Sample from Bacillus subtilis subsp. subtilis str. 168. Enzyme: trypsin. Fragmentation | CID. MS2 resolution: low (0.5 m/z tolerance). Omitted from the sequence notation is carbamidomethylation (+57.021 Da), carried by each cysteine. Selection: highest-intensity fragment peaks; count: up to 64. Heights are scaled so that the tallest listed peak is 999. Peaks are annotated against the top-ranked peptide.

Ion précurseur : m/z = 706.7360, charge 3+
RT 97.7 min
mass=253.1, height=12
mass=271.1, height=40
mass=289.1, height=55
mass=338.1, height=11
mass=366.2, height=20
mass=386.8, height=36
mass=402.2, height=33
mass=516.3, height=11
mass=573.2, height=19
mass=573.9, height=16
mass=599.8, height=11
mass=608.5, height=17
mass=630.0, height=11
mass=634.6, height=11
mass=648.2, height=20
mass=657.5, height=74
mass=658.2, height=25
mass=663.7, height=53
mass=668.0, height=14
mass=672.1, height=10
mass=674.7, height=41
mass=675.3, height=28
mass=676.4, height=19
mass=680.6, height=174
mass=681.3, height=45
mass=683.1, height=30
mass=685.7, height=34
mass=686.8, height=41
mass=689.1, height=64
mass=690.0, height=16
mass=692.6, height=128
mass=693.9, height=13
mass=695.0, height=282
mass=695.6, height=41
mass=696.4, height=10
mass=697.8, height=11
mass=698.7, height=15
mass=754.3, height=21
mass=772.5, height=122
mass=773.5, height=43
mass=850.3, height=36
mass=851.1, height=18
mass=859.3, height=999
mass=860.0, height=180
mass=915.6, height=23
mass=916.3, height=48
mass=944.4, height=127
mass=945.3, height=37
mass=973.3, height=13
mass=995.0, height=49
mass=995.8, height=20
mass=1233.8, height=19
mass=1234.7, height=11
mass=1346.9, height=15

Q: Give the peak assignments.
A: 675.3 [y6], 772.5 [y7], 859.3 [y17^2], 915.6 [y18^2], 944.4 [y19^2], 995.0 [y20^2], 663.7 [y20^3], 289.1 [b3], 402.2 [b4], 695.6 [y14-18^2], 271.1 [b3-18], 773.5 [y7 isotope]

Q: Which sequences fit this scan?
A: (carb)-STGLPLVLHGGTGIPTADIKK
Est. probability: 85%
Close rivals: something else (confidence 15%)

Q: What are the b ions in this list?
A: b3 and b4.